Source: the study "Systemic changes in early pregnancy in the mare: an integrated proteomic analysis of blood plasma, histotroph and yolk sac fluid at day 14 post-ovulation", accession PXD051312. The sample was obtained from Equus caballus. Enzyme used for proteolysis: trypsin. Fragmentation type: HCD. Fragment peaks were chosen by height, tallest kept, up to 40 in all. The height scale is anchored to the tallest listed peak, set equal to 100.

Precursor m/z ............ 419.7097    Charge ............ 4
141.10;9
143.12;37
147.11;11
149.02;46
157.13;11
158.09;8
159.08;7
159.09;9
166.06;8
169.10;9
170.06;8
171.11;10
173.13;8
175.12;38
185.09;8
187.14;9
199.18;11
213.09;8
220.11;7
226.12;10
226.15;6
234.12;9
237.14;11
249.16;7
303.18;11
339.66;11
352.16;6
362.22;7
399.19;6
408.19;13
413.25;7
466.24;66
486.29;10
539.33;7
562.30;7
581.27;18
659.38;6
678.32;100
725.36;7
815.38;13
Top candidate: AVKNFSDVHPDYGAR
Chance of being right: 99%
Modifications: none
Calculated monoisotopic mass: 1674.8114 Da
Error: -1.0 ppm
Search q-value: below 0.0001
Protein match: Catalase (CAT, F7D854)
Taxon: Equus caballus
Neutral mass: 1674.810 Da
Residues the ladder does not order: A1-V2, K3-N4, F5-V8, G13-A14
Interpreted peaks: b3-H2O²⁺ (141.10), a2 (143.12), y1-NH3 (158.09), b2 (171.11), y1 (175.12), int(PD-CO) (185.09), int(PD) (213.09), int(VH) (237.14), y3 (303.18), y6²⁺ (339.66), int(DVH) (352.16), y7-H2O²⁺ (399.19), y7²⁺ (408.19), b4 (413.25), y4 (466.24), y5 (581.27), y6 (678.32), y7 (815.38)